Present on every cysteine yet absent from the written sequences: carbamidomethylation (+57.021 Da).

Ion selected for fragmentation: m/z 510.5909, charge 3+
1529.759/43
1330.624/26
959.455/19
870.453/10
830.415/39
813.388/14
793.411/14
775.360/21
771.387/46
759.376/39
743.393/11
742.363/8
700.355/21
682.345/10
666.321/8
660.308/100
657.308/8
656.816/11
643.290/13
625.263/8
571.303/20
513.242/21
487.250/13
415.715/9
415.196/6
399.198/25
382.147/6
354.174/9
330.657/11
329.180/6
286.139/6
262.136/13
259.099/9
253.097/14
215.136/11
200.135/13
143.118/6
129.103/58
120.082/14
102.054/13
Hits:
1. AKEEIEAVFNHDK: high, 99%
Modified residues: none
Theoretical neutral mass: 1528.7522 Da
Precursor mass error: -0.8 ppm
Bonds covered: 9 of 12
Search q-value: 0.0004
Neutral mass: 1528.751 Da
Peak assignments:
y_2+	262.136
y_3+	399.198
y_4+	513.242
y_5+	660.308
y_5++	330.657
y_6+	759.376
y_7+	830.415
y_7++	415.715
y_8+	959.455
y_11+	1330.624
b_2+	200.135
b_3+	329.180
b_5+	571.303
b_6+	700.355
b_7+	771.387
b_8+	870.453
y_1-H2O+	129.103
y_5-NH3+	643.290
y_7-NH3+	813.388
y_11-H2O++	656.816
y_11-NH3++	657.308
b_6-H2O+	682.345
a_7+	743.393
precursor+	1529.759
imm(E)	102.054
imm(F)	120.082

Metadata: Organism: Cicer arietinum. Cleaved with trypsin. The peptides were measured on TripleTOF 6600.